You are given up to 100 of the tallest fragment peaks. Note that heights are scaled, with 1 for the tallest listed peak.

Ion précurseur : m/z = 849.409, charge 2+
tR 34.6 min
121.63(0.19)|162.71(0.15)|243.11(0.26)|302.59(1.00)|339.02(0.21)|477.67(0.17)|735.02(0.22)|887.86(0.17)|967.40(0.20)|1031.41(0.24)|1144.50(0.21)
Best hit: VVNQLLTEM(ox)DGM(ox)TSK (possible)
Matched peaks: 1031.41: y9, 1144.50: y10

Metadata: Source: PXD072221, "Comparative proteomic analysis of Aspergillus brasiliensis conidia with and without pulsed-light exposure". Source organism: Aspergillus brasiliensis CBS 101740. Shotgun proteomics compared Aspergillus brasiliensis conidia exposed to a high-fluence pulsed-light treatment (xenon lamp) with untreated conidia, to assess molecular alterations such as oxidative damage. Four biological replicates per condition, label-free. Recorded for this sample: strain: CBS 101740; material: conidia; treatment: untreated control; dose: 0 J/cm2. Proteolytic enzyme: trypsin. Instrument: Q Exactive HF.